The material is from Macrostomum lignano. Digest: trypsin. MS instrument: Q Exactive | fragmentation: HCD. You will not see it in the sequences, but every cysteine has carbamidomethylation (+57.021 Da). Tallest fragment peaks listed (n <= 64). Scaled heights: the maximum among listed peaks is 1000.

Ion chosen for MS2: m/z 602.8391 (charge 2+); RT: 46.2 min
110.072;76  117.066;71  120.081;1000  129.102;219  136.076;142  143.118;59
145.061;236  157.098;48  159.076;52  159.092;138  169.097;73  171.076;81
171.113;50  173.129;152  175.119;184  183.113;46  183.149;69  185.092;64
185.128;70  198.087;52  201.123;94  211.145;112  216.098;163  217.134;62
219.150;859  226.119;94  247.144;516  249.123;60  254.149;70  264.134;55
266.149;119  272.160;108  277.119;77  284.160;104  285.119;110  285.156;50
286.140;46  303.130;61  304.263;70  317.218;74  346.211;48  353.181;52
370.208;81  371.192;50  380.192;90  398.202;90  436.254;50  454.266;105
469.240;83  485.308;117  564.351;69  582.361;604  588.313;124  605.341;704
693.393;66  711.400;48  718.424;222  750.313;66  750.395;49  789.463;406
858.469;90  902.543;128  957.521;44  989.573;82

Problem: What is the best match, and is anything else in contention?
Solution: {"SGASLALPSVFR": "99%"}

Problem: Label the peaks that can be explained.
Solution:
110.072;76 [n/a]  117.066;71 [a2+]  120.081;1000 [immonium F]  129.102;219 [n/a]  136.076;142 [n/a]  143.118;59 [n/a]
145.061;236 [b2+]  157.098;48 [internal-PS-CO]  159.076;52 [internal-AS]  159.092;138 [n/a]  169.097;73 [n/a]  171.076;81 [n/a]
171.113;50 [n/a]  173.129;152 [internal-SL-CO]  175.119;184 [y1+]  183.113;46 [internal-SL-H2O]  183.149;69 [internal-LP-CO]  185.092;64 [internal-PS]
185.128;70 [internal-LA]  198.087;52 [b3-H2O+]  201.123;94 [internal-SL]  211.145;112 [internal-LP]  216.098;163 [b3+]  217.134;62 [n/a]
219.150;859 [internal-VF-CO]  226.119;94 [n/a]  247.144;516 [internal-VF]  249.123;60 [n/a]  254.149;70 [internal-ASL-H2O]  264.134;55 [n/a]
266.149;119 [internal-PSV-H2O]  272.160;108 [internal-ASL]  277.119;77 [n/a]  284.160;104 [internal-PSV]  285.119;110 [b4-H2O+]  285.156;50 [n/a]
286.140;46 [n/a]  303.130;61 [b4+]  304.263;70 [n/a]  317.218;74 [n/a]  346.211;48 [n/a]  353.181;52 [n/a]
370.208;81 [n/a]  371.192;50 [n/a]  380.192;90 [n/a]  398.202;90 [b5-H2O+]  436.254;50 [n/a]  454.266;105 [n/a]
469.240;83 [b6-H2O+]  485.308;117 [n/a]  564.351;69 [n/a]  582.361;604 [n/a]  588.313;124 [y5-NH3+]  605.341;704 [y5+]
693.393;66 [n/a]  711.400;48 [n/a]  718.424;222 [y6+]  750.313;66 [n/a]  750.395;49 [n/a]  789.463;406 [y7+]
858.469;90 [n/a]  902.543;128 [y8+]  957.521;44 [n/a]  989.573;82 [y9+]